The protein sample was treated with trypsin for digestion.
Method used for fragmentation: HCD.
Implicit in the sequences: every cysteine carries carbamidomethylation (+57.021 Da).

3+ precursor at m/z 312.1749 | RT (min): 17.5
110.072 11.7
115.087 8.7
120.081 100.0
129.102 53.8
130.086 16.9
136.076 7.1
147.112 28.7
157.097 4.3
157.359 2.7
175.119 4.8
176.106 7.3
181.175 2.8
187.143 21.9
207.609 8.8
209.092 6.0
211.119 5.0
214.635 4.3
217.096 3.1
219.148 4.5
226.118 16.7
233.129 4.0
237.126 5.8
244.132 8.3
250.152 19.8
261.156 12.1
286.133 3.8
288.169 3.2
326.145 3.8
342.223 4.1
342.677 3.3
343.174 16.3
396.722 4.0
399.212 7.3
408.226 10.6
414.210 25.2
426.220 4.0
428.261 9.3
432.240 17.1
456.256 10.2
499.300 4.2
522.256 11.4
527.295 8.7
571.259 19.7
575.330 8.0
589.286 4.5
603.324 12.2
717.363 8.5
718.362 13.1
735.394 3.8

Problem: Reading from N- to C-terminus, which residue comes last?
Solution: K, lysine.

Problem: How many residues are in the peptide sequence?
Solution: Length: 8 residues.

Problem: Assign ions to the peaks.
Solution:
a2: 115.09
imm(F): 120.08
y1-H2O: 129.10
y1-NH3: 130.09
y1: 147.11
b4^2+: 207.61
y2-NH3: 244.13
y2: 261.16
int ARD: 343.17
y6^2+: 396.72
y3: 408.23
b4: 414.21
y7^2+: 432.24
int ARDI: 456.26
a5: 499.30
b5: 527.30

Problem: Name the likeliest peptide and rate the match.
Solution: AARDIFNK
Confidence in the match: high, 99%

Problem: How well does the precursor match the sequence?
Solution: We calculate m/z 312.1750, so the error is -0.4 ppm.

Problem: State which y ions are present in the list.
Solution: y1, y2, y3, y6 and y7.

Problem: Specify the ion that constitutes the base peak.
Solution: What appears at m/z 120.081 is imm(F), namely the immonium ion of phenylalanine.